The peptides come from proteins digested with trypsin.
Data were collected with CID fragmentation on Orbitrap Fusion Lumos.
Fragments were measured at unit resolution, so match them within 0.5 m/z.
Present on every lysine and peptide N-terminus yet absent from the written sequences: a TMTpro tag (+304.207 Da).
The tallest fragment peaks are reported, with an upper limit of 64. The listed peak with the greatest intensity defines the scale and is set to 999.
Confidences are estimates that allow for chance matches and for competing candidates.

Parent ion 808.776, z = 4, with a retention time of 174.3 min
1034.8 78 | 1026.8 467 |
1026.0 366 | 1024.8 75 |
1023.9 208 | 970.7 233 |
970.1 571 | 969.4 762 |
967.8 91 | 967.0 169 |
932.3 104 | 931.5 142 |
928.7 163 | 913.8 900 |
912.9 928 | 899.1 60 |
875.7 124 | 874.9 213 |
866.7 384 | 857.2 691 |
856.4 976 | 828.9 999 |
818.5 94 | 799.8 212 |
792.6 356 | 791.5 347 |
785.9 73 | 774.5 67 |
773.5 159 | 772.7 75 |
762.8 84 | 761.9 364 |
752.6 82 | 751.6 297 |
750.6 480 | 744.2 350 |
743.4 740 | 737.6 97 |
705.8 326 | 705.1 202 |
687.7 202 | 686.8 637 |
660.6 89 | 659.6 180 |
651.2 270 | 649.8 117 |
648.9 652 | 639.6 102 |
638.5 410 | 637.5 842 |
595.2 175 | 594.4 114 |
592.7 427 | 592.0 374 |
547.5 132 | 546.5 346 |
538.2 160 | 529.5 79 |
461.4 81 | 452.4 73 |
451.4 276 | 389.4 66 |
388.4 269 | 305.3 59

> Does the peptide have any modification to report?
No reportable modification.

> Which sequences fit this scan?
{"FLGDLSHLLAIILLLLKIWK": 0.99}

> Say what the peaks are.
451.4 -> y1; 592.0 -> y4^2+; 594.4 -> a3 or b8^2+; 637.5 -> y2; 638.5 -> y2 iso1; 651.2 -> b9^2+; 686.8 -> b10^2+; 705.1 -> y6^2+; 737.6 -> b4; 743.4 -> b11^2+; 750.6 -> y3; 751.6 -> y3 iso1; 799.8 -> b12^2+; 856.4 -> b13^2+; 912.9 -> b14^2+; 931.5 -> y10^2+; 967.0 -> y11^2+; 969.4 -> b15^2+; 1026.0 -> b16^2+